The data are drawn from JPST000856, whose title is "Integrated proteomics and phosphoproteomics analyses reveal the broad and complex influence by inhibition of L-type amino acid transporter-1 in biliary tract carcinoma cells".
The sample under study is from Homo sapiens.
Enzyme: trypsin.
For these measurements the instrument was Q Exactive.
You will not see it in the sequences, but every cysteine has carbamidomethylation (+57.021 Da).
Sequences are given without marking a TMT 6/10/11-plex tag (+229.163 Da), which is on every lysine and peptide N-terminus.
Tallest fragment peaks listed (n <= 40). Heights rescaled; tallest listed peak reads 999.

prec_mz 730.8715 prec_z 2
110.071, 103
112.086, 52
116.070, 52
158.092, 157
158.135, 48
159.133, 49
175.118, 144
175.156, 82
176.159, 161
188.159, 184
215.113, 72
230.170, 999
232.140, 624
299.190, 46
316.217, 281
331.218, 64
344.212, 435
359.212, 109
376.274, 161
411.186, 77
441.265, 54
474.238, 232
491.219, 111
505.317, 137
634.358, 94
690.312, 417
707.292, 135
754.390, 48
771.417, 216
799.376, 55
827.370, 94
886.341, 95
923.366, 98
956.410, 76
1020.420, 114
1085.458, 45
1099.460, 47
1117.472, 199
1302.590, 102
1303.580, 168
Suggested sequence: EDTDHEEK
P(correct): 0.90
Elemental formula: C55[13C]8H99N13[15N]2O24
Monoisotopic mass: 1459.7196 Da
Precursor mass error: +6.0 ppm
Matched intensity: 44%
Bond coverage: 6 of 7
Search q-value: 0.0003
From protein: PC4 and SFRS1-interacting protein (PSIP1, O75475)
Location: 120-127
Protein's organism: Homo sapiens
Assignments: 376.274 = y1 +K, 505.317 = y2 +E, 634.358 = y3 +E, 771.417 = y4 +H, 359.212 = b1 +E, 474.238 = b2 +D, 690.312 = b4 +TD, 827.370 = b5 +H, 956.410 = b6 +E, 1085.458 = b7 +E, 754.390 = y4-NH3, 331.218 = a1, 799.376 = a5, 110.071 = H immonium, 230.170 = tag ion